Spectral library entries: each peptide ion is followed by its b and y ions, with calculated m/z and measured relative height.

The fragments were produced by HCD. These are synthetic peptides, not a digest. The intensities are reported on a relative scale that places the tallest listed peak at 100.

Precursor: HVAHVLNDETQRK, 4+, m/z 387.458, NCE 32
147.113  29 <y1>
223.119  50 <b4(2+)>
237.135  45 <b2>
266.664  10 <y4(2+)>
272.653  40 <b5(2+)>
303.214  28 <y2>
308.172  68 <b3>
329.195  16 <b6(2+)>
386.217  39 <b7(2+)>
388.698  12 <y6(2+)>
431.272  43 <y3>
443.730  45 <b8(2+)>
445.231  100 <b4>
445.720  27 <y7(2+)>
502.262  17 <y8(2+)>
532.320  50 <y4>
544.299  33 <b5>
551.796  7 <y9(2+)>
661.363  18 <y5>
776.390  25 <y6>
890.433  24 <y7>
1003.517  7 <y8>

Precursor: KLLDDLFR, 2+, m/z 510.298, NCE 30
175.119  6 <y1>
242.186  11 <b2>
322.187  3 <y2>
355.270  5 <b3>
435.271  15 <y3>
470.297  6 <b4>
550.298  18 <y4>
585.324  4 <b5>
665.325  30 <y5>
698.408  2 <b6>
778.409  100 <y6>
845.477  2 <b7>
891.493  67 <y7>

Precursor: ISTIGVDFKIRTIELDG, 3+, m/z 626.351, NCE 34
191.066  93 <y2>
201.123  97 <b2>
302.171  18 <b3>
304.150  23 <y3>
433.193  7 <y4>
596.340  23 <y10(2+)>
653.854  16 <y11(2+)>
666.388  10 <b12(2+)>
703.388  15 <y12(2+)>
731.899  100 <y13(2+)>
787.451  15 <b14(2+)>
788.441  52 <y14(2+)>
803.426  55 <y7>
838.965  51 <y15(2+)>
882.481  88 <y16(2+)>
916.510  67 <y8>
1044.605  38 <y9>
1191.673  55 <y10>
1306.700  95 <y11>
1331.768  9 <b12>
1405.769  15 <y12>
1462.790  64 <y13>

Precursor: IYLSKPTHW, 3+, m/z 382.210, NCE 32
205.097  12 <y1>
270.632  4 <y4(2+)>
277.155  24 <b2>
334.679  6 <y5(2+)>
342.156  84 <y2>
378.195  7 <y6(2+)>
434.737  9 <y7(2+)>
443.204  16 <y3>
516.269  5 <y8(2+)>
540.257  100 <y4>
668.352  14 <y5>
755.383  41 <y6>
868.468  7 <y7>

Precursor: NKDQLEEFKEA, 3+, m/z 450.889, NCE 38
243.145  49 <b2>
243.619  3 <b4(2+)>
312.155  10 <y5(2+)>
347.193  92 <y3>
358.172  53 <b3>
433.219  7 <y7(2+)>
486.231  100 <b4>
494.261  40 <y4>
599.315  20 <b5>
623.304  21 <y5>
752.346  8 <y6>

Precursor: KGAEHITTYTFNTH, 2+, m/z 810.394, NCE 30
156.077  100 <y1>
257.124  37 <y2>
371.167  21 <y3>
386.203  13 <b4>
518.236  11 <y4>
523.262  21 <b5>
551.780  5 <b10(2+)>
617.796  5 <y10(2+)>
619.283  13 <y5>
625.314  3 <b11(2+)>
636.346  42 <b6>
682.336  8 <b12(2+)>
717.836  3 <y12(2+)>
732.859  8 <b13(2+)>
737.394  11 <b7>
746.347  13 <y13(2+)>
782.347  8 <y6>
838.442  8 <b8>
883.394  8 <y7>
984.442  29 <y8>
1001.505  13 <b9>
1097.526  11 <y9>
1102.553  11 <b10>
1234.585  8 <y10>
1249.621  8 <b11>
1363.664  11 <b12>
1464.712  5 <b13>

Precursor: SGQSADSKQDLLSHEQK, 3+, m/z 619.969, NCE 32
145.061  31 <b2>
147.113  7 <y1>
271.140  3 <y4(2+)>
273.119  21 <b3>
275.171  13 <y2>
314.656  5 <y5(2+)>
360.151  8 <b4>
371.198  5 <y6(2+)>
404.214  8 <y3>
427.740  5 <y7(2+)>
431.188  3 <b5>
502.718  6 <b10(2+)>
541.273  15 <y4>
546.215  2 <b6>
549.283  3 <y9(2+)>
559.260  2 <b11(2+)>
613.330  6 <y10(2+)>
628.305  47 <y5>
656.846  32 <y11(2+)>
659.318  1 <b13(2+)>
714.360  27 <y12(2+)>
727.847  2 <b14(2+)>
741.389  33 <y6>
749.878  33 <y13(2+)>
761.342  1 <b8>
792.368  4 <b15(2+)>
793.394  100 <y14(2+)>
854.473  11 <y7>
856.398  3 <b16(2+)>
857.424  5 <y15(2+)>
885.935  7 <y16(2+)>
969.500  12 <y8>
1004.428  9 <b10>
1097.559  9 <y9>
1117.512  4 <b11>
1225.654  2 <y10>

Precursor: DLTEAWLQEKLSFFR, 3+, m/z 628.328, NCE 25
175.119  1 <y1>
229.118  23 <b2>
330.166  8 <b3>
459.209  3 <b4>
463.758  2 <y7(2+)>
469.256  2 <y3>
527.788  4 <y8(2+)>
530.246  3 <b5>
556.288  3 <y4>
584.330  12 <y9(2+)>
669.372  5 <y5>
677.369  25 <y10(2+)>
712.888  40 <y11(2+)>
777.409  43 <y12(2+)>
827.933  100 <y13(2+)>
1054.568  2 <y8>
1167.652  2 <y9>